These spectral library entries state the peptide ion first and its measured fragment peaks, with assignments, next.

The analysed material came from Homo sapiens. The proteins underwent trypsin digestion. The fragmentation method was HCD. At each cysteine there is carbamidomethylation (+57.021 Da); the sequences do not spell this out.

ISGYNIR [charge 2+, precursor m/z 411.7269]
110.071|208
120.080|289
129.102|305
136.075|178 imm(Y)
173.128|176 a2+
175.118|143 y1+
201.123|75 b2+
213.086|27
223.107|70
225.098|25
244.165|99
288.203|25 y2+
317.698|26
322.627|34
329.608|24
335.635|22
385.219|26 y3-NH3+
386.226|42
402.245|48 y3+
417.244|16
422.166|27 int SGYN
443.248|36
471.329|12
492.782|37
535.250|15 b5+
538.298|23
543.311|16
564.313|17
565.308|44 y4+
599.339|13
622.330|425 y5+
635.302|15
685.366|30
691.348|47 y6-H2O+
692.337|23 y6-NH3+
709.361|999 y6+
719.346|24
748.388|10
771.446|10
Confidence: 99%

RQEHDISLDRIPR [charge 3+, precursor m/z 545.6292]
110.071|280 imm(H)
129.102|844
136.076|319
147.076|284
175.119|296 y1+
185.165|764
201.123|113 int IS
213.160|207
244.093|74
271.182|499 y4++
272.172|124 y2+
275.207|178
310.115|39
325.138|44 b5-NH3++
333.651|438 b5++
374.276|60
390.193|81 b6++
414.209|78 b3+
424.705|93 b7-H2O++
433.711|81 b7++
485.296|999 y8++
487.361|49
539.954|838 prec-NH3+++
611.340|95 y10++
625.816|64 b10++
639.358|113 y5-NH3+
649.269|102 b5-NH3+
666.295|587 b5+
739.888|199 y12++
746.367|78
788.416|108
795.907|81
803.499|62
839.475|183 y7-NH3+
849.432|75
890.532|76
896.936|104
914.349|65
940.454|58
983.970|74
1053.594|35
1059.398|22
1077.410|52
1094.522|126 b9+
1146.437|35
1155.235|17
1164.429|16
1172.965|18
1182.635|58
1229.471|20
1297.664|105
1491.742|23
Confidence: 99%

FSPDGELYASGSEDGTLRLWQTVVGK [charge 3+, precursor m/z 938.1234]
120.080|793 imm(F)
129.102|755 y1-H2O+
130.085|214 y1-NH3+
136.075|270 imm(Y)
147.112|397 y1+
185.091|233 int SP
201.122|125 int TV
204.133|781 y2+
207.112|586 a2+
213.086|468 int PD
235.106|247 b2+
270.107|288 int PDG
300.153|129 int GEL
302.097|148 int DGE
303.201|596 y3+
371.153|170
381.138|156
399.149|697 int PDGE
402.269|136 y4+
415.181|71 int DGEL
468.170|61
484.238|199
486.180|105
494.214|86
503.317|137 y5+
512.232|324 int PDGEL
599.262|61
631.375|69 y6+
633.247|84 b6+
647.300|180
675.295|205 int PDGELY
679.397|335 y12++
707.338|75
718.335|73 a7+
742.852|73
746.331|148 b7+
751.885|97
808.435|137
860.094|747 y24+++
873.460|242 y16++
916.974|567 y17++
952.492|846 y18++
1034.024|999 y19++
1080.001|115
1090.566|480 y20++
1118.654|131
1138.539|113
1155.580|103
1183.596|320 y22++
1241.112|293 y23++
1289.639|289 y24++
1356.819|59
1357.795|230 y12+
1391.772|60
1392.768|71
1472.809|72 y13+
1502.744|81
1530.746|71
1601.803|91
1615.862|63
1700.858|66
1746.921|64
1832.947|95 y17+
1903.969|61 y18+
Confidence: 99%